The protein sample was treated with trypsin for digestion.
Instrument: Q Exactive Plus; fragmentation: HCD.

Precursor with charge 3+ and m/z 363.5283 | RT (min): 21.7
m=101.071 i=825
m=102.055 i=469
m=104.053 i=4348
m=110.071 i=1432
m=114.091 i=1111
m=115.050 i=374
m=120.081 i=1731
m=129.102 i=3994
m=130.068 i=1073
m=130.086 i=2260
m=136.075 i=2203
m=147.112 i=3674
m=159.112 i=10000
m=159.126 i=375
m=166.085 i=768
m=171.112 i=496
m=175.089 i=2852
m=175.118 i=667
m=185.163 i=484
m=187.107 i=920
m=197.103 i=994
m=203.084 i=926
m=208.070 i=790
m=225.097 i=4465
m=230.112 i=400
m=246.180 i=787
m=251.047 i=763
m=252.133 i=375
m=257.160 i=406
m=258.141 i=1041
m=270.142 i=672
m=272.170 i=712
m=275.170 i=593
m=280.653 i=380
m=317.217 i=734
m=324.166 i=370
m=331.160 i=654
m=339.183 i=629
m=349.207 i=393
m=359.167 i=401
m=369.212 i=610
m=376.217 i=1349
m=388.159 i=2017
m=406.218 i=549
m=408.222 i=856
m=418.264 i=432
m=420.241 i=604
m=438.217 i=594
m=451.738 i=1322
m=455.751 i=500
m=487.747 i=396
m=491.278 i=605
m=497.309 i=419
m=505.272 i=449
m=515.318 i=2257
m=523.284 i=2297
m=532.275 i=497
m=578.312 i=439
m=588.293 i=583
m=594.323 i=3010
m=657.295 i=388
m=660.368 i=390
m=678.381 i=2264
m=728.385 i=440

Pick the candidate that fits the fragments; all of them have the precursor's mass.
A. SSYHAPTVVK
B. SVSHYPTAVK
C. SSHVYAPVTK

B (SVSHYPTAVK). Looking at matched b and y ions, we get 2 for A, 10 for B and 3 for C.

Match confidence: high
Peaks accounted for:
| m/z | ion |
|---|---|
| 110.071 | immonium H |
| 129.102 | y1-H2O |
| 130.086 | y1-NH3 |
| 136.075 | immonium Y |
| 147.112 | y1 |
| 159.112 | y3++ |
| 187.107 | b2 |
| 246.180 | y2 |
| 252.133 | int(PTA-H2O) |
| 270.142 | int(PTA) |
| 317.217 | y3 |
| 324.166 | int(VSH) |
| 369.212 | int(PTAV) |
| 388.159 | int(SHY) |
| 408.222 | y7++ |
| 418.264 | y4 |
| 451.738 | y8++ |
| 497.309 | y5-H2O |
| 515.318 | y5 |
| 660.368 | y6-H2O |
| 678.381 | y6 |